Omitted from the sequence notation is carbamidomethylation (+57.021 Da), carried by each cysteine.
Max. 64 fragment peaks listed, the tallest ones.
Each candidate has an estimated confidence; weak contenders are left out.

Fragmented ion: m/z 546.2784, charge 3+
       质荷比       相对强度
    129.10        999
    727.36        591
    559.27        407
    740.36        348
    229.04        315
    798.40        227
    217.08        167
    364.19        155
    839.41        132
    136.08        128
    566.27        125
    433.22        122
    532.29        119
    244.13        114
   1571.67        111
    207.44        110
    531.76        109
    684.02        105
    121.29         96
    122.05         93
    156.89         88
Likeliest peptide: KAEAGPEGVAPAPEGEK
P(correct): 0.90
Other candidates: none
Modifications: none
Molecular formula: C70H113N19O26
Monoisotopic mass: 1635.8104 Da
Mass error: +1.8 ppm
Matched intensity: 61%
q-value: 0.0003
Source protein: Hypoxia up-regulated protein 1 (HYOU1, Q9Y4L1)
Position in protein: 669-685
Species: Homo sapiens
Observed mass: 1635.813 Da
Fragment matches: 129.10 = y1-H2O+ | 727.36 = y7+ | 559.27 = y5+ | 740.36 = b8+ | 798.40 = y8+ | 364.19 = y7++ | 839.41 = b9+

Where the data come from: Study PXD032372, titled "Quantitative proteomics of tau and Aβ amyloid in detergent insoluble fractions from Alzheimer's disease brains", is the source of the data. Species: Homo sapiens. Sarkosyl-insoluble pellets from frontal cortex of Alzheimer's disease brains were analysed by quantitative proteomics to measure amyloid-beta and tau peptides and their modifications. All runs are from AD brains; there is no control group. Proteins were proteolysed with Lys-N. Fragment spectra were generated by HCD and measured on Orbitrap Eclipse.